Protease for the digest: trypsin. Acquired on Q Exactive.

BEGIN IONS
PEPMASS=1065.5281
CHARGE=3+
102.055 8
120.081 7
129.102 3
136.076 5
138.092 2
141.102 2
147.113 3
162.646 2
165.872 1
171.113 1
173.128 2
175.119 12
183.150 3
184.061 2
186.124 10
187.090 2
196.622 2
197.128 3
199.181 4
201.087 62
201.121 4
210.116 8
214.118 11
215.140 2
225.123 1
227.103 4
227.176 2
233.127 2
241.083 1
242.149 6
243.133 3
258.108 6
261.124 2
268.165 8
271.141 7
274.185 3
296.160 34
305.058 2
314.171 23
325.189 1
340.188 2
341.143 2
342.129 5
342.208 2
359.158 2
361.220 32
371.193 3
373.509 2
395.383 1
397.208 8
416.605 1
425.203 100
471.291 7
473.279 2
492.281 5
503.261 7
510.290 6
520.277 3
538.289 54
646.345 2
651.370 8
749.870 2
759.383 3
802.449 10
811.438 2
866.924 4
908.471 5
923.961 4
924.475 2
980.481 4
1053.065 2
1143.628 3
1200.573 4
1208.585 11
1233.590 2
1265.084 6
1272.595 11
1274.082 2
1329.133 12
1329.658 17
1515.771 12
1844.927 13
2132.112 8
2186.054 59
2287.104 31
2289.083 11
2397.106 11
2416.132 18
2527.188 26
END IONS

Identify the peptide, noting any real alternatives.
(-17.03)-QIAELLQETPEDITDQEDLLDRGLDSVR [firm, 99%]

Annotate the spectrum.
175.119 (y1); 274.185 (y2); 361.220 (y3); 646.345 (y6); 802.449 (y7); 1143.628 (y10); 1515.771 (y13); 1844.927 (y16); 980.481 (y17²⁺); 2186.054 (y19); 2287.104 (y20); 2416.132 (y21); 1208.585 (y21²⁺); 1272.595 (y22²⁺); 1329.133 (y23²⁺); 225.123 (b2); 296.160 (b3); 425.203 (b4); 538.289 (b5); 651.370 (b6); 908.471 (b8); 749.870 (y13-NH3²⁺); 2527.188 (y22-NH3); 520.277 (b5-H2O); 197.128 (a2); 268.165 (a3); 397.208 (a4); 510.290 (a5); 171.113 (GL internal); 199.181 (LL-CO internal); 201.087 (AE internal); 215.140 (IT internal); 227.103 (PE internal); 227.176 (LL internal); 242.149 (LQ internal); 243.133 (EL internal); 258.108 (QE internal); 314.171 (IAE internal); 341.143 (QET-H2O internal); 342.129 (PED internal); 359.158 (QET internal); 371.193 (LQE internal); 102.055 (imm. E)

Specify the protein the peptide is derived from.
Isochorismatase (dhbB, P45743), residues 238 to 265.

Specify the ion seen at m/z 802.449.
It is y7 at m/z 802.449: the last 7 residues (RGLDSVR), charge 1+.

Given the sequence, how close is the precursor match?
-0.1 ppm, based on a calculated m/z of 1065.5282.